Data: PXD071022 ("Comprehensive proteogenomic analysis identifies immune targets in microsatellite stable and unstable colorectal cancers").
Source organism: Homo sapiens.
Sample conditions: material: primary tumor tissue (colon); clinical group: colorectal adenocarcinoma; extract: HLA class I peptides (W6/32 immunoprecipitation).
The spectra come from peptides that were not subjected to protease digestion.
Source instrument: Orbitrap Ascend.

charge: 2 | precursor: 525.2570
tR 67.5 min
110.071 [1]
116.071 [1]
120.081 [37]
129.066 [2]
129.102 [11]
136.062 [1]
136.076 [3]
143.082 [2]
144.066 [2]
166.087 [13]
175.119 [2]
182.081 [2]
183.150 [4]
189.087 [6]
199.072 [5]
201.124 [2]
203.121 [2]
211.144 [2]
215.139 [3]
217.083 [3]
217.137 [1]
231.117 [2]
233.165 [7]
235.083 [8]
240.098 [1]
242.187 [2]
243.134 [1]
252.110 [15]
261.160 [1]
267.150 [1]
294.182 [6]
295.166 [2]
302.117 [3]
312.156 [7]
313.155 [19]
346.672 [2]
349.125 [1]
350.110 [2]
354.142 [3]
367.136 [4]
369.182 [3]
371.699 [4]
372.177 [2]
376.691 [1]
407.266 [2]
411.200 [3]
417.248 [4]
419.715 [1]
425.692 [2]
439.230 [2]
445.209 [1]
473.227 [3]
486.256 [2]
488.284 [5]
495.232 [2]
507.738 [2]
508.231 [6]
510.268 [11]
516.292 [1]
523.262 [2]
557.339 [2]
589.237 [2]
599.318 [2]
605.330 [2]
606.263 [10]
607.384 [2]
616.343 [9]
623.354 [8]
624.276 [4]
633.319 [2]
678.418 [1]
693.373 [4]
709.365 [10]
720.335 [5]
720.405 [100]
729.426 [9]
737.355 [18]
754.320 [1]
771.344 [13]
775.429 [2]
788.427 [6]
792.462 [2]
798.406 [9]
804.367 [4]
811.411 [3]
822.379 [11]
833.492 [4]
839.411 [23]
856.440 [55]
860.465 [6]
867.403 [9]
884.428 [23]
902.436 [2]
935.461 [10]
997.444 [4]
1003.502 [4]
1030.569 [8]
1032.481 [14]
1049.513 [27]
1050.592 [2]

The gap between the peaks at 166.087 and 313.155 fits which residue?
With a residue mass of 147.068, phenylalanine (F) matches the gap of 147.068.

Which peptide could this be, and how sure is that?
NHDKEIFF (near certain, 99%)

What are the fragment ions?
110.07: imm H
120.08: imm F
166.09: y1
235.08: b2-NH3
252.11: b2
313.16: y2
349.13: b3-H2O
350.11: b3-NH3
367.14: b3
369.18: b6²⁺
486.26: internal-DKEI
495.23: b4
606.26: b5-H2O
624.28: b5
709.37: a6
720.34: b6-NH3
737.36: b6
798.41: y6
867.40: b7-NH3
884.43: b7
935.46: y7
1049.51: prec

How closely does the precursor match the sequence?
Theoretical m/z 525.2562; mass error +1.6 ppm.

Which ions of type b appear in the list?
b2, b3, b4, b5, b6 and b7.

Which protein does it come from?
Cold shock domain-containing protein E1 (CSDE1, O75534), residues 537 to 544.